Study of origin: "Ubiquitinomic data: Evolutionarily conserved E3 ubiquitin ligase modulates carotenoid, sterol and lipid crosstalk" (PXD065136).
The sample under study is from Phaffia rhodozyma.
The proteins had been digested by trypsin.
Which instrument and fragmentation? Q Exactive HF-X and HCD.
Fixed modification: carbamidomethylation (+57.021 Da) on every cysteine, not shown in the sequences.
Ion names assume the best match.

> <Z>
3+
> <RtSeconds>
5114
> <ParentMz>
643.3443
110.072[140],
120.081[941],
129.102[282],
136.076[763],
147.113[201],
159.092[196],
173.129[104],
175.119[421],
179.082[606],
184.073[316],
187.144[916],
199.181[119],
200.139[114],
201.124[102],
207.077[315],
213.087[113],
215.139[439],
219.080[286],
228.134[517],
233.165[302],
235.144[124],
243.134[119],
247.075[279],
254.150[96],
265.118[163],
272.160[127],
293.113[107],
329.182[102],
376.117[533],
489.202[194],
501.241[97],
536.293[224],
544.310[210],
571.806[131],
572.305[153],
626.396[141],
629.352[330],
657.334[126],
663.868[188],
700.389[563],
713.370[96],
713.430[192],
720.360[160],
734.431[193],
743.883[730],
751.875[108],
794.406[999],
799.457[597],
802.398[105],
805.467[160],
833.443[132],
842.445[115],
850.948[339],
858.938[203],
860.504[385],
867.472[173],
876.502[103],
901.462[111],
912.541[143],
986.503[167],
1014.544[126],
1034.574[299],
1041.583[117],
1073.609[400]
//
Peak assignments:
| m/z | ion |
|---|---|
| 175.119 | y1 |
| 501.241 | y5 |
| 986.503 | y10 |
| 571.806 | y11++ |
| 663.868 | y13++ |
| 743.883 | y14++ |
| 794.406 | y15++ |
| 850.948 | y16++ |
| 228.134 | b3 |
| 200.139 | a3 |
| 120.081 | imm F |
| 572.305 | y11++ M+1 |
Interpretation: GGLLTCALRPAGIFGPGDR
Certainty: highly likely
Other contenders: n/a
Chemical formula: C84H138N26O24S; Mass error: +0.7 ppm; From protein: C-3 dehydrogenase (A0A0F7SF06); Neutral mass: 1927.011 Da
Probably mixed in: DMEIVAGFLHR, 2+, precursor 644.33. Ions: b2 247.075, b3 376.117, b4 489.202, y5 629.352, y6 700.389, y7 799.457, y8 912.541, y9 1041.583